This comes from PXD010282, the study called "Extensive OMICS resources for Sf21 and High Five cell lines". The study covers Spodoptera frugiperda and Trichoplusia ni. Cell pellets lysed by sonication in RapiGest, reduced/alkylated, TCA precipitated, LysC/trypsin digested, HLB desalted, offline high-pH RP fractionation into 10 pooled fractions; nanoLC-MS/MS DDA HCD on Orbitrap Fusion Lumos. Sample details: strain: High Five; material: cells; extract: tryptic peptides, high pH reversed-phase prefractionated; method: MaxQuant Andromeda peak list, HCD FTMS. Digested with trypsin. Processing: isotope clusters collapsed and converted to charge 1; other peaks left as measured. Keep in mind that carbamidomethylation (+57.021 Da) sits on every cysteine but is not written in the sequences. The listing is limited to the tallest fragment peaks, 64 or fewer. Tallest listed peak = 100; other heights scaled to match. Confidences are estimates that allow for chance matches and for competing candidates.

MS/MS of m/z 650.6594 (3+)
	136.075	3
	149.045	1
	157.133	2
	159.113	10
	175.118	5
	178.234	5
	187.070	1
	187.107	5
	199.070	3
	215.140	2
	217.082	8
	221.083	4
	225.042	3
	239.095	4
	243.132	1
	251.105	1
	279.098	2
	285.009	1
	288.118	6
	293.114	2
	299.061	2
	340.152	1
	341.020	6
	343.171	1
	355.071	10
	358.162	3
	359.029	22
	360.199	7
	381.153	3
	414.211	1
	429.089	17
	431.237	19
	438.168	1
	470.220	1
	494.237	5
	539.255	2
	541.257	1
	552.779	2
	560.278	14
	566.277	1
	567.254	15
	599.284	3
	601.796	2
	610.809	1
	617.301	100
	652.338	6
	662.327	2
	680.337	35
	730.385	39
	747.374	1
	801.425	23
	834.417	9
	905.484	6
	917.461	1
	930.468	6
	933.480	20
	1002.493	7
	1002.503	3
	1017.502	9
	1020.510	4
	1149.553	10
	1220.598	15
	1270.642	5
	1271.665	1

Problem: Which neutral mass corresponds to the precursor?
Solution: Neutral mass = 3 × (m/z − 1.00728) = 1948.956 Da.

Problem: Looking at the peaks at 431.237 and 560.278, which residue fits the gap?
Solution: The gap comes to 129.041. The residue that fits is glutamate (E), residue mass 129.043.

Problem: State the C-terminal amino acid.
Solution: R (arginine).

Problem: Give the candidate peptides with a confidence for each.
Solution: SVDQHIPGVSEALGEAGQR
ID confidence: 99%

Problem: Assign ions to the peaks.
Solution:
m/z 175.118: y1
m/z 360.199: y3
m/z 431.237: y4
m/z 560.278: y5
m/z 617.301: y6
m/z 730.385: y7
m/z 801.425: y8
m/z 930.468: y9
m/z 1017.502: y10
m/z 1270.642: y13
m/z 187.107: b2
m/z 567.254: b5
m/z 680.337: b6
m/z 834.417: b8
m/z 933.480: b9
m/z 1020.510: b10
m/z 1149.553: b11
m/z 1220.598: b12
m/z 610.809: b12++
m/z 343.171: y3-NH3
m/z 414.211: y4-NH3
m/z 599.284: y6-H2O
m/z 662.327: b6-H2O
m/z 1002.503: b10-H2O
m/z 566.277: b11-H2O++
m/z 601.796: b12-H2O++
m/z 159.113: a2
m/z 539.255: a5
m/z 652.338: a6
m/z 905.484: a9
m/z 187.070: internal-GE
m/z 199.070: internal-SE-H2O
m/z 217.082: internal-SE
m/z 288.118: internal-SEA
m/z 381.153: internal-DQH
m/z 494.237: internal-DQHI

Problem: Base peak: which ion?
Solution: For m/z 617.301, the assignment is y6: the last 6 residues (GEAGQR), charge 1+.

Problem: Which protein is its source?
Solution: Prominin-like protein (LOC113494864, A0A7E5VLF8, Trichoplusia ni), residues 378 to 396.

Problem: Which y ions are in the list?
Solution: y1, y3, y4, y5, y6, y7, y8, y9, y10 and y13.

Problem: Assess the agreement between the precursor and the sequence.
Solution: The calculated value is m/z 650.6607, and the resulting error is -2.0 ppm.